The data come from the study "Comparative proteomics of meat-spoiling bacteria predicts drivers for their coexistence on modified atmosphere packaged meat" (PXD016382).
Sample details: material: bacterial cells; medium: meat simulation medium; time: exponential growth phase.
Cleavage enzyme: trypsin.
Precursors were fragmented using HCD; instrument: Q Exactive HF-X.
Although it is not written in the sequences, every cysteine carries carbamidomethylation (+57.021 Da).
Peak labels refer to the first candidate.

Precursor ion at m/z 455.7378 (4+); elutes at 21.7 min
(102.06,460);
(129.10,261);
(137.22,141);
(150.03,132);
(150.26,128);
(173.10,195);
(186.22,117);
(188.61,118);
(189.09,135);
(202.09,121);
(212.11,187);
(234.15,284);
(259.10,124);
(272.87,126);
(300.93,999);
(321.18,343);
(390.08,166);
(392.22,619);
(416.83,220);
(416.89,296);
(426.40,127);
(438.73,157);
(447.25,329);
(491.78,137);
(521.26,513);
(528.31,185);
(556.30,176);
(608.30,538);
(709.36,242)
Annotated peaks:
- y2 +SK, 234.15
- y3 +S, 321.18
- y4 +A, 392.22
- y5 +E, 521.26
- y6 +S, 608.30
- b2++ +KK, 129.10
- b10++, 491.78
- b11++ +E, 556.30
- b9-H2O++, 447.25
- AT internal, 173.10
- TS internal, 189.09
- PN internal, 212.11
- imm(E), 102.06
Proposed peptides:
1. KKAEAPNATAETSEASSK (confidence 99%)
Modifications: none | Elemental formula: C74H126N22O31 | Monoisotopic mass: 1818.8959 Da | Error: +14.3 ppm | Explained intensity: 55% | Bond coverage: 8 of 17 | From protein: HDIG domain-containing protein (RAK27_04860, A0AAW9JTQ0) | Location: 112-129 | Taxon: Carnobacterium maltaromaticum